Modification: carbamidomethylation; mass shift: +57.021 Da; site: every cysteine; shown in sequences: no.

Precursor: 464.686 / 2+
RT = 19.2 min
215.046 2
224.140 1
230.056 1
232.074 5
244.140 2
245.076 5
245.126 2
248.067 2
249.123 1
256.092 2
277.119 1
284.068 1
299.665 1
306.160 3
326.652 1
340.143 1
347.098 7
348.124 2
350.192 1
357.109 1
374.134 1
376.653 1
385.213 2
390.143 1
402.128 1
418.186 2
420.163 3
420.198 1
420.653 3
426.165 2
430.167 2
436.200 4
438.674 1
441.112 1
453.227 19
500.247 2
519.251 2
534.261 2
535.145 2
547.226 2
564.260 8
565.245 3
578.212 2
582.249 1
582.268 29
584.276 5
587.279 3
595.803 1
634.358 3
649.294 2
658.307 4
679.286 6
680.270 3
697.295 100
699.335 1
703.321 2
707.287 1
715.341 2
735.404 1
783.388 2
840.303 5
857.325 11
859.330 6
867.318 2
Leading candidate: ACDEFMR
Conf.: secure
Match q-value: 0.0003
Protein's organism: Caulobacter vibrioides
Measured neutral mass: 927.357 Da
Ions assigned: 306.160: y2 | 453.227: y3 | 582.268: y4 | 697.295: y5 | 857.325: y6 | 232.074: b2 | 347.098: b3 | 436.200: y3-NH3 | 564.260: y4-H2O | 565.245: y4-NH3 | 679.286: y5-H2O | 680.270: y5-NH3 | 340.143: y5-H2O^2+ | 840.303: y6-NH3 | 420.163: y6-H2O^2+ | 420.653: y6-NH3^2+ | 245.076: DE internal | 249.123: EF-CO internal | 277.119: EF internal

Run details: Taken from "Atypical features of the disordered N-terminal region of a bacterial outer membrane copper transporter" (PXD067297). Species of origin: Caulobacter vibrioides NA1000. Peptides were generated by digestion with trypsin. Instrument: timsTOF Pro.